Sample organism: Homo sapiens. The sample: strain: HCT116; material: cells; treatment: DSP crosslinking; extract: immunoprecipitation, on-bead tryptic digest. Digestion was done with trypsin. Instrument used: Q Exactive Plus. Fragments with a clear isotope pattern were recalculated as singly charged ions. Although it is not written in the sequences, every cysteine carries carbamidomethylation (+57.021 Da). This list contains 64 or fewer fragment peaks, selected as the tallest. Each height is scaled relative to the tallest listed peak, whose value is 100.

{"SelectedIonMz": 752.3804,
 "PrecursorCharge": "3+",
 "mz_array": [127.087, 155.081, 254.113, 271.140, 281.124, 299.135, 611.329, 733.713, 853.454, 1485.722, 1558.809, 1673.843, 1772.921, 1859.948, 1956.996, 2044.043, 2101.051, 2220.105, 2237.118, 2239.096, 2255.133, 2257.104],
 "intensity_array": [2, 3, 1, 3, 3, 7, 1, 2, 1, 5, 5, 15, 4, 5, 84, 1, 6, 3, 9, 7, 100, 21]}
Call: GPGSPSVDSSSVTTVPRPSTPSR (high)
Precursor mass error: +0.2 ppm
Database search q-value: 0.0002
Organism: Homo sapiens
Order not shown by the fragments: G1-P2, S9-R23
Fragment assignments:
127.087  a2
155.081  b2
271.140  a4
281.124  b4-H2O
299.135  b4
1558.809  y15
1673.843  y16
1772.921  y17
1859.948  y18
1956.996  y19
2044.043  y20
2101.051  y21
2255.133  precursor